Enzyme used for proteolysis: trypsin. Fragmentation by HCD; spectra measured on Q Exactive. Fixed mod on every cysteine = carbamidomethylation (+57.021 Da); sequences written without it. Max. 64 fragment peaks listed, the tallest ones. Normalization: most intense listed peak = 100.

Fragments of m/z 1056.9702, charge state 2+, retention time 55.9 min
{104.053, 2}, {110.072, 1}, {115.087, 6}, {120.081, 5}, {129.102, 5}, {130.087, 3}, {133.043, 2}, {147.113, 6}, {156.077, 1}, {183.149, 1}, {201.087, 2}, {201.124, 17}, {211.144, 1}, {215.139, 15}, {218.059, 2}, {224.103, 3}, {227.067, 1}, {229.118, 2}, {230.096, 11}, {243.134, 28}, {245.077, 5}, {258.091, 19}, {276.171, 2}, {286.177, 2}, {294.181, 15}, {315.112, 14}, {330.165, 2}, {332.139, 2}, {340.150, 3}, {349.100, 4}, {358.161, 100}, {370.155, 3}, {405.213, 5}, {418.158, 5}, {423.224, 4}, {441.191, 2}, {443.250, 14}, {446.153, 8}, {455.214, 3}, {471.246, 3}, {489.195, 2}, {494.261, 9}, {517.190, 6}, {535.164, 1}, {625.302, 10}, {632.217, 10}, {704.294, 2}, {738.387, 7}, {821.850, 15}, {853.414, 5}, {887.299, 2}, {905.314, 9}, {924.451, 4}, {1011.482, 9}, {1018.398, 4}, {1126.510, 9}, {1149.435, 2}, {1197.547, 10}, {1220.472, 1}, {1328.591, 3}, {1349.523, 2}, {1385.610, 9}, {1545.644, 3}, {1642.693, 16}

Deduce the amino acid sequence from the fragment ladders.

With m/z 1056.9702 and charge 2+, the precursor has a neutral mass of 2111.926 Da.

The y ions, taken from the C-terminus, build up from water plus a proton (19.018):
y1 147.113: +128.095 = K
y2 294.181: +147.068 = F
y3 423.224: +129.043 = E
y4 494.261: +71.037 = A
y5 625.302: +131.041 = M
y6 738.387: +113.085 = L/I
y7 853.414: +115.027 = D
y8 924.451: +71.037 = A
y9 1011.482: +87.031 = S
y10 1126.510: +115.028 = D
y11 1197.547: +71.037 = A
y12 1328.591: +131.044 = M
y13 1385.610: +57.019 = G
y14 1545.644: +160.034 = C(+57.02)
y15 1642.693: +97.049 = P
Remainder from the last y ion to MH+: 470.24 = a gap of unknown composition

Reading from the N-terminal end, the b series starts at a proton (1.007):
b2 243.134: +242.127 = a gap, perhaps E + L/I, or K + N
b3 358.161: +115.027 = D
b4 471.246: +113.085 = L/I

Partial sequence: <242.127>DLPCGMADSADLMAEFK. Leu and Ile weigh the same, so both are written L.

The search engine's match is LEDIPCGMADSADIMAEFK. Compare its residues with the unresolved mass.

The gap of 242.127 is LE, calculated 242.127.
Whole peptide: calculated 2111.921 Da, measured 2111.926.

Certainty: confident, 99%
Fragment assignments: imm. M at 104.05, imm. F at 120.08, y1-H2O at 129.10, y1-NH3 at 130.09, imm. C(cam) at 133.04, y1 at 147.11, int(IP-CO) at 183.15, int(AE) at 201.09, int(DI-CO) at 201.12, int(IP) at 211.14, a2 at 215.14, int(CG) at 218.06, int(ED-H2O) at 227.07, int(DI) at 229.12, int(PC-CO) at 230.10, b2 at 243.13, int(ED) at 245.08, int(PC) at 258.09, y2-H2O at 276.17, y2 at 294.18, int(PCG) at 315.11, a3 at 330.17, b3-H2O at 340.15, int(CGM) at 349.10, b3 at 358.16, y3-H2O at 405.21, y3 at 423.22, a4 at 443.25, int(PCGM) at 446.15, int(EDIP) at 455.21, b4 at 471.25, y4 at 494.26, int(PCGMA) at 517.19, y5 at 625.30, int(PCGMAD) at 632.22, y6 at 738.39, y15++ at 821.85, y7 at 853.41, y8 at 924.45, y9 at 1011.48, y10 at 1126.51, y11 at 1197.55, y12 at 1328.59, y13 at 1385.61, y14 at 1545.64, y15 at 1642.69